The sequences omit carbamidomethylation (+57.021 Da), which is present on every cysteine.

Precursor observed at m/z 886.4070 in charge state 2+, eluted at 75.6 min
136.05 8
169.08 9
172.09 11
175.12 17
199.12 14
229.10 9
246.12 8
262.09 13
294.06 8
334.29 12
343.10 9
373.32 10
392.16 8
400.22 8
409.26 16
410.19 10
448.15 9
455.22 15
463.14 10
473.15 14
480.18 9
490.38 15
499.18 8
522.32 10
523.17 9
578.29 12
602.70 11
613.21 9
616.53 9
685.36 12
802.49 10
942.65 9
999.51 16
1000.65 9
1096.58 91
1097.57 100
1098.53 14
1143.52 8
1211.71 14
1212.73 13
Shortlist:
#1 NGGNM(ox)ADPGSVAYLFSR (confident, 99%)
Modified residues: oxidation on M5 | Formula: C75H114N22O26S | Calculated mass: 1770.7995 Da | Explained intensity: 46% | Backbone bonds with an ion: 12 of 16 | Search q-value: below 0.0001 | Species: Mycolicibacterium smegmatis | Neutral mass: 1770.799 Da | Stretches of unproven order: N1-G2, M5-A6, S10-A12
Ions assigned:
- 175.12: y1
- 262.09: y2
- 409.26: y3
- 522.32: y4
- 685.36: y5
- 942.65: y8
- 999.51: y9
- 1096.58: y10
- 1211.71: y11
- 172.09: b2
- 229.10: b3
- 343.10: b4
- 392.16: y3-NH3
- 473.15: b5-NH3
- 136.05: immonium Y
- 1000.65: y9 isotope
- 1212.73: y11 isotope

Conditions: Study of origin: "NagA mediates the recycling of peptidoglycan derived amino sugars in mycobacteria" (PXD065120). Species of origin: Mycolicibacterium smegmatis. Experimental condition: material: whole cells; medium: Middlebrook 7H9; time: mid-exponential phase (OD600 0.8); genotype: nagA deletion mutant. Enzyme used for proteolysis: trypsin. MS/MS acquired on Orbitrap Fusion. MS2 resolution: low (0.5 m/z tolerance).